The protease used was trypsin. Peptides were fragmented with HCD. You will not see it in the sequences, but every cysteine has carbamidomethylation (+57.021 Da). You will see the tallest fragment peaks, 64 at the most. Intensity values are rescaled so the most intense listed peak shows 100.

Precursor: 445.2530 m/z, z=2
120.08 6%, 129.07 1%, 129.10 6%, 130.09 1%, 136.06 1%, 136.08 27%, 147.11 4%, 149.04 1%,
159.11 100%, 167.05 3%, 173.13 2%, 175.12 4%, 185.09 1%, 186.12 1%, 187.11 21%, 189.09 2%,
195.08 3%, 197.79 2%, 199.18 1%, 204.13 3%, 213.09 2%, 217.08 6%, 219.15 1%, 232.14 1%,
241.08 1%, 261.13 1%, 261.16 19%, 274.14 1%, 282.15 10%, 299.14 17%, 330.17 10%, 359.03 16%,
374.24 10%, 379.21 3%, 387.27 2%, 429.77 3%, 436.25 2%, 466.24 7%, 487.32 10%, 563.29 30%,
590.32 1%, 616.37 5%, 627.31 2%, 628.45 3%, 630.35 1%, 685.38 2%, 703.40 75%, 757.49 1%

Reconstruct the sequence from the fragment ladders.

Charge 2+ and m/z 445.2530 put the neutral mass of the precursor at 888.491 Da.

y series, C-terminal residue first, counted from water plus a proton (19.018):
y1 147.11: +128.09 = K
y2 204.13: +57.02 = G
y3 261.16: +57.03 = G
y4 374.24: +113.08 = L/I
y5 487.32: +113.08 = L/I
y6 616.37: +129.05 = E
y7 703.40: +87.03 = S
Gap between the last y ion and the whole peptide (MH+): 186.10 = perhaps W, or S + V (order unknown)

Beginning at a proton (1.007), read the b ions from the N-terminus:
b2 187.11: +186.10 = perhaps S + V (order unknown)
b3 274.14: +87.03 = S

These singly charged ions give only part of the sequence: <186.10>SELLGGK. Leu and Ile weigh the same, so both are written L.

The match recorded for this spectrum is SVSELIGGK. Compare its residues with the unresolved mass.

The gap of 186.10 is SV, calculated 186.100.
Its calculated mass is 888.492 Da, and the precursor gives 888.491.

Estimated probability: 99%
Identified fragments: 129.10 (y1-H2O), 130.09 (y1-NH3), 147.11 (y1), 159.11 (a2), 186.12 (y2-H2O), 187.11 (b2), 189.09 (internal SE-CO), 204.13 (y2), 217.08 (internal SE), 261.16 (y3), 274.14 (b3), 330.17 (internal SEL), 374.24 (y4), 436.25 (parent-H2O(2+)), 487.32 (y5), 616.37 (y6), 703.40 (y7)